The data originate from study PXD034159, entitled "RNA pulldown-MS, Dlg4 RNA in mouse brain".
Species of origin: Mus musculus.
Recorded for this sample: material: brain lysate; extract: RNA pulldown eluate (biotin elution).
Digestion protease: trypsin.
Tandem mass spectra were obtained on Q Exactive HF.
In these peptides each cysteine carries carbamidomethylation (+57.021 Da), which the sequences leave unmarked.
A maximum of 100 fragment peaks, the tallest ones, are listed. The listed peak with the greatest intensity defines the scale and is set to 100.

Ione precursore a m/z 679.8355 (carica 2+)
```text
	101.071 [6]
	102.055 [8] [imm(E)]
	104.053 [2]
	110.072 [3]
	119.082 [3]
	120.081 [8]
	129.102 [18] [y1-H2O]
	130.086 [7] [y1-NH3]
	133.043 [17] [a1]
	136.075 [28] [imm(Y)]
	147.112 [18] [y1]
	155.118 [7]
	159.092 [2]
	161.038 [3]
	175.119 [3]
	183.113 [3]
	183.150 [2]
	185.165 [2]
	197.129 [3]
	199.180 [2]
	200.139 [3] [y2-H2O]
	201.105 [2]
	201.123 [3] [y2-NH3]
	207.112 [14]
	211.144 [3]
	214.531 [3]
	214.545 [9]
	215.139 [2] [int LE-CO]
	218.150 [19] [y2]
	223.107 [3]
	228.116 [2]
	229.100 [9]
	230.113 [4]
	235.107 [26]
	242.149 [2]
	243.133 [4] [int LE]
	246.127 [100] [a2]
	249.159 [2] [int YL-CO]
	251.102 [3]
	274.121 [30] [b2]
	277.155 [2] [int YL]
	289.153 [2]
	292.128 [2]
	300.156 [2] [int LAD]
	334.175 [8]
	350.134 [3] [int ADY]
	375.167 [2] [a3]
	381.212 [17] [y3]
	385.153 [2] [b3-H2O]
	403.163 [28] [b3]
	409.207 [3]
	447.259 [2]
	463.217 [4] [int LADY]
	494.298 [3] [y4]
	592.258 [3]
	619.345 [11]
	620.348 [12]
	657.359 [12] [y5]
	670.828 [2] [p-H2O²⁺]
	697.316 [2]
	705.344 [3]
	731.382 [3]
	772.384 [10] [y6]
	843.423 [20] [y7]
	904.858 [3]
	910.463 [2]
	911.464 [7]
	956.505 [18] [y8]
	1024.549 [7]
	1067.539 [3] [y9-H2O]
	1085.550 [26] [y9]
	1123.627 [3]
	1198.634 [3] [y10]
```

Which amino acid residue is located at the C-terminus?
Lysine (K)

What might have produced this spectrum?
CLELADYLYAK (prob. 99%)
Probable co-eluting peptide: YAVLYQPLFDK (2+, m/z 678.86): b2 235.107, b3 334.175, y3 409.207, b4 447.259, y5 619.345, y7 910.463